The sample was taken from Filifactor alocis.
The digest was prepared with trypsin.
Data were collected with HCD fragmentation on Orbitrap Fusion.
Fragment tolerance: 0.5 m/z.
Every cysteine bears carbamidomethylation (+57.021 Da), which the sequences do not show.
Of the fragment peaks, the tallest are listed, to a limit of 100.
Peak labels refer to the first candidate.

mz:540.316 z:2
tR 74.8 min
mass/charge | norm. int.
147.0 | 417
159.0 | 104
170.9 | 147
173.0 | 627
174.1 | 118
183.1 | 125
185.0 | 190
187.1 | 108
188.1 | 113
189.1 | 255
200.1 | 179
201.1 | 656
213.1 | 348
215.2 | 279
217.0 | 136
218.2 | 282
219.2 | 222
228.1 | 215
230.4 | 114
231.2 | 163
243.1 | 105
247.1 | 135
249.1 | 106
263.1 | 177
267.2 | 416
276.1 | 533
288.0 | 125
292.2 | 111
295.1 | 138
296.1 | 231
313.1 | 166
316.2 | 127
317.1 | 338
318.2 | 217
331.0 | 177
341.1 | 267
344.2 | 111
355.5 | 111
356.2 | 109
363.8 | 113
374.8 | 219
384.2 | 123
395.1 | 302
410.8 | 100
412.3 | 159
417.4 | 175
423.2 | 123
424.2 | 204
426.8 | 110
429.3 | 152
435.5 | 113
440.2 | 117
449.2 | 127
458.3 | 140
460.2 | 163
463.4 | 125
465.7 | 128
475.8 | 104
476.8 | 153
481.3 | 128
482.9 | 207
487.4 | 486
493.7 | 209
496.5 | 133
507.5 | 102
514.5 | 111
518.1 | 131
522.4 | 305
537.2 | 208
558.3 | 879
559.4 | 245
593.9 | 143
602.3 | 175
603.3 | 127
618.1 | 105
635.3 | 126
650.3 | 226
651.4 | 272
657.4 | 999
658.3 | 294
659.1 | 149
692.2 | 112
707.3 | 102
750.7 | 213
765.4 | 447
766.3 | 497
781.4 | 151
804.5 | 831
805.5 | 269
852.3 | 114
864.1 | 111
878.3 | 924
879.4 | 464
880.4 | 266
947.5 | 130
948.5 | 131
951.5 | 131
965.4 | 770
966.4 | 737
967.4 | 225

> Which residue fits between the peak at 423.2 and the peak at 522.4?
The observed gap, 99.2, agrees with the residue mass of valine (V), 99.1.

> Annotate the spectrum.
147.0  y1 +K
218.2  y2 +A
317.1  y3 +V
487.4  y5 +GI
558.3  y6 +A
657.4  y7 +V
804.5  y8 +F
951.5  y9 +F
276.1  b3 +AGF
423.2  b4 +F
522.4  b5 +V
650.3  b7 +AG
200.1  y2-H2O
201.1  y2-NH3
559.4  y6 13C
658.3  y7 13C
805.5  y8 13C

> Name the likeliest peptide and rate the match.
AGFFVAGIVAK (prob. 99%)

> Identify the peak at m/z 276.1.
The signal at m/z 276.1 is annotated b3: the first 3 residues (AGF), charge 1+.

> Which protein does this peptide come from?
Transcriptional regulator, effector binding domain protein (HMPREF0389_00537, D6GSH9), residues 135 to 145.

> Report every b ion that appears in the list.
b3, b4, b5 and b7.

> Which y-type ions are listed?
y1, y2, y3, y5, y6, y7, y8 and y9.